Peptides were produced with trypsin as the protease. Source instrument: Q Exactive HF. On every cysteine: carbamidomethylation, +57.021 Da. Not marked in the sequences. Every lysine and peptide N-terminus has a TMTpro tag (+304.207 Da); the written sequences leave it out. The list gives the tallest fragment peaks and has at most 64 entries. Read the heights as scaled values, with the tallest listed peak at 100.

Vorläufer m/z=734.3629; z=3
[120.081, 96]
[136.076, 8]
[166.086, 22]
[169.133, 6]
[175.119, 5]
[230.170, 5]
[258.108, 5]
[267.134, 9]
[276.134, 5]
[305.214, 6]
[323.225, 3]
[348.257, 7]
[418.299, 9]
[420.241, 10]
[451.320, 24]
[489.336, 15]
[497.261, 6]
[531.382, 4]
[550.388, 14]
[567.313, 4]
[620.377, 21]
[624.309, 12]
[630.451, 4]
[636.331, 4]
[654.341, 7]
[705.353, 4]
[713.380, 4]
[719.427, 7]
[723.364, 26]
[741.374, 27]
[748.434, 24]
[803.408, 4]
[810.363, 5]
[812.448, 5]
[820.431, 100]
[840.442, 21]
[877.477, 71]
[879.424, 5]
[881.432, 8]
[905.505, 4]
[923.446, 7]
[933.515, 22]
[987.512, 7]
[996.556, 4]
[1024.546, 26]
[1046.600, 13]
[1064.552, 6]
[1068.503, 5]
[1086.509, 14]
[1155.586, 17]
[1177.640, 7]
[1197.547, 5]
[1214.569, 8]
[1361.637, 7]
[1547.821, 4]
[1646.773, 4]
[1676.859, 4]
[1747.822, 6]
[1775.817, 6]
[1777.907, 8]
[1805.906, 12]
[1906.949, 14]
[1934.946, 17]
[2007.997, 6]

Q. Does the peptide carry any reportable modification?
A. No reportable modification.

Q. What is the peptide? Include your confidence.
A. DFSSVFQYLREEETF
Conf.: 99%
Runners-up: n/a

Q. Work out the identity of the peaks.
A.
120.081,F immonium
741.374,b4
723.364,b4-H2O
166.086,y1
840.442,b5
1934.946,b13
1086.509,y8
1906.949,a13
1805.906,b12
420.241,b1
267.134,y2
1214.569,y9
1777.907,a12
136.076,Y immonium
923.446,y7
1361.637,y10
654.341,b3
987.512,b6
305.214,whole tag
1197.547,y9-NH3
810.363,y6
812.448,a5
1068.503,y8-H2O
567.313,b2
636.331,b3-H2O
1547.821,b10
1676.859,b11
713.380,a4

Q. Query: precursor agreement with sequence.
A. The expected m/z is 734.3622, making the error +0.9 ppm.

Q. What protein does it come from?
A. 3-hydroxyisobutyrate dehydrogenase, mitochondrial (Hibadh, P29266), residues 321 to 335.